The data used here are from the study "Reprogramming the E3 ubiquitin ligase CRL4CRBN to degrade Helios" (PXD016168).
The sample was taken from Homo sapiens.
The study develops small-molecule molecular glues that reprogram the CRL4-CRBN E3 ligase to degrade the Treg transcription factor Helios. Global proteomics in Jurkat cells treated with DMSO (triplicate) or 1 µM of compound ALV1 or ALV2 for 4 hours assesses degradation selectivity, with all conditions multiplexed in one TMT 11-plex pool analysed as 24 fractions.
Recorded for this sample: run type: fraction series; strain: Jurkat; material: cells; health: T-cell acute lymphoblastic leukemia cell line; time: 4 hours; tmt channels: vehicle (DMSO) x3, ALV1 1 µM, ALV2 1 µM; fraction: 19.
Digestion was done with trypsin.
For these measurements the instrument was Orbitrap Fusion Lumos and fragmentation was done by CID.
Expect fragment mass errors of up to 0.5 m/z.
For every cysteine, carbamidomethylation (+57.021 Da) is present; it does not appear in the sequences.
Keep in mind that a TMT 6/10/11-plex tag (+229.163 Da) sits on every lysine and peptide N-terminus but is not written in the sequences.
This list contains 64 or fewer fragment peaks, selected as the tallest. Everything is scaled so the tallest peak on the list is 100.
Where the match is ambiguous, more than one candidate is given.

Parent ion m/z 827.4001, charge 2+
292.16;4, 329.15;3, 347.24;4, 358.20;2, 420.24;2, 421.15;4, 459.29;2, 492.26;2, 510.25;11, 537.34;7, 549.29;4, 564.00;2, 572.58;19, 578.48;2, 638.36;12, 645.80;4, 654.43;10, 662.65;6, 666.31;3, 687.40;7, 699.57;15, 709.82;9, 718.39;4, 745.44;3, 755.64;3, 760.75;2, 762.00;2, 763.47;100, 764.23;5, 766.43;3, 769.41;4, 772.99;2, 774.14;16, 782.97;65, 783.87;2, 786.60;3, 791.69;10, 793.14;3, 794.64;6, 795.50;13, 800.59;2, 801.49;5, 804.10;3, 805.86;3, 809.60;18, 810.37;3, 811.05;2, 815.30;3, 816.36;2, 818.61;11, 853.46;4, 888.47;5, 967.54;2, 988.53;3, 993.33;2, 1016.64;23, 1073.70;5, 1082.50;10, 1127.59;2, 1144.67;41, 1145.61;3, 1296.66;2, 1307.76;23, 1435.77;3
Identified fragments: {"347.24": "y3 +QEA", "510.25": "y4 +Y", "638.36": "y6 +GA", "766.43": "y7 +Q", "853.46": "y8 +S", "1082.50": "y10 +DN", "1296.66": "y12 +TI", "459.29": "b2 +QT", "572.58": "b3 +I", "687.40": "b4 +D", "801.49": "b5 +N", "888.47": "b6 +S", "1016.64": "b7 +Q", "1073.70": "b8 +G", "1144.67": "b9 +A", "1307.76": "b10 +Y", "1435.77": "b11 +Q", "329.15": "y3-H2O", "492.26": "y4-H2O", "1127.59": "b9-NH3", "818.61": "p-H2O++", "1145.61": "b9 iso1"}
Rank 1: QTIDNSQGAYQEA
Conf.: 99%
Mods: only the fixed ones
Molecular formula: C66[13C]4H109N18[15N]O27
Calculated monoisotopic mass: 1652.7845 Da
Cleavages seen: 11 of 12
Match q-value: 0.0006
Organism: Homo sapiens
Precursor neutral mass: 1652.786 Da
Cleavage: one end was not made by the enzyme
Order taken from the database: E12-A13